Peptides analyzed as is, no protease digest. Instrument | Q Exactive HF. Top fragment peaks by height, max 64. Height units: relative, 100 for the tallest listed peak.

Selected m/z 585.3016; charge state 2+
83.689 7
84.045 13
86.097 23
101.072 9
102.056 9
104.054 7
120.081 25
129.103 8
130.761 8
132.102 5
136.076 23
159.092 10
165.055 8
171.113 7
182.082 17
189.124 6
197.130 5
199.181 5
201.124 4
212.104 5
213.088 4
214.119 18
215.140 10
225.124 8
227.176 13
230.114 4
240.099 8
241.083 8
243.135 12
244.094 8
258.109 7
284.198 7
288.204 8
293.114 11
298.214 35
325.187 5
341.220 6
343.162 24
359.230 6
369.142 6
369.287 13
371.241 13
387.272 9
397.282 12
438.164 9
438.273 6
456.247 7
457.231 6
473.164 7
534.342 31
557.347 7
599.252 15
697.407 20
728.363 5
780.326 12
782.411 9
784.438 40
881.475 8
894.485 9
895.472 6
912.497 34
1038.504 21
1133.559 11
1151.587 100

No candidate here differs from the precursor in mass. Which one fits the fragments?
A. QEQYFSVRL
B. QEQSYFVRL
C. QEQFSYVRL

B, peptide QEQSYFVRL.

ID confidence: 0.99
Fragment ions: 132.102 y1, 288.204 y2, 387.272 y3, 534.342 y4, 697.407 y5, 784.438 y6, 912.497 y7, 258.109 b2, 1038.504 b8, 894.485 y7-H2O, 895.472 y7-NH3, 240.099 b2-H2O, 241.083 b2-NH3, 369.142 b3-NH3, 101.072 a1, 230.114 a2, 84.045 imm(E-H2O), 86.097 imm(L/I), 102.056 imm(E), 120.081 imm(F), 136.076 imm(Y)